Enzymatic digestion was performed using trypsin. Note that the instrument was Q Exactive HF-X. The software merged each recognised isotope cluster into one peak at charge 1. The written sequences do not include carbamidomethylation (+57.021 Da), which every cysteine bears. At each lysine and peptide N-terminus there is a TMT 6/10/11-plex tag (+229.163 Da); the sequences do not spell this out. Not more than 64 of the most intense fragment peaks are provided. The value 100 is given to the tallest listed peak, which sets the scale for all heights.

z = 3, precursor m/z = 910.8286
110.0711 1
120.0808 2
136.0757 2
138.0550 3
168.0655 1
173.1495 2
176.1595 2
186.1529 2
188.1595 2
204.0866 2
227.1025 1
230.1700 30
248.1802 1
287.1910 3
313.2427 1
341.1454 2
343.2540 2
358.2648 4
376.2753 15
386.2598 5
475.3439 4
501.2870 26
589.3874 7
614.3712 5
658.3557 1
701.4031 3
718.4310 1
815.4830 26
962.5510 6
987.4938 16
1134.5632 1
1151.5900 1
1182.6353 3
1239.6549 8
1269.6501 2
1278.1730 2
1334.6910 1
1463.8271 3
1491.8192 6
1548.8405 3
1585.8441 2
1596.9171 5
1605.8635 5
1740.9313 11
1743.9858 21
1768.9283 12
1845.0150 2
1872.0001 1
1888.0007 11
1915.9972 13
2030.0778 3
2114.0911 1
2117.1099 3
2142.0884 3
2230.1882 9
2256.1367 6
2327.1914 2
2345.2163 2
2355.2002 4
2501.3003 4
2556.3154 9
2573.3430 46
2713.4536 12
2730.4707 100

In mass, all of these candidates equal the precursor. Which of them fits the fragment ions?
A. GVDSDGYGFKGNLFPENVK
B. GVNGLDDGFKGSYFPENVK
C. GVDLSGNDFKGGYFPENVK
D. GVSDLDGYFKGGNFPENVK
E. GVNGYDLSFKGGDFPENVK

C
Matched b and y ions: 16 for A, 16 for B, 29 for C, 16 for D and 14 for E.

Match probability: 0.99
Explained peaks:
prec: 2730.4707
whole tag: 230.1700
b3: 501.2870
y5: 815.4830
y11: 1743.9858
b8: 987.4938
y1: 376.2753
b14: 1915.9972
b13: 1768.9283
a14: 1888.0007
a13: 1740.9313
y16: 2230.1882
y9: 1239.6549
y3: 589.3874
b17: 2256.1367
b10: 1491.8192
y6: 962.5510
b12: 1605.8635
y10: 1596.9171
b4: 614.3712
b2: 386.2598
a2: 358.2648
b18: 2355.2002
y2: 475.3439
y15: 2117.1099
b1: 287.1910
b16: 2142.0884
a10: 1463.8271
b5: 701.4031
b11: 1548.8405
y14: 2030.0778
y8: 1182.6353
y17-H2O: 2327.1914
int. PEN: 341.1454
y17: 2345.2163
immonium Y: 136.0757
immonium F: 120.0808
y4: 718.4310
int. PE: 227.1025
b9: 1134.5632
a16: 2114.0911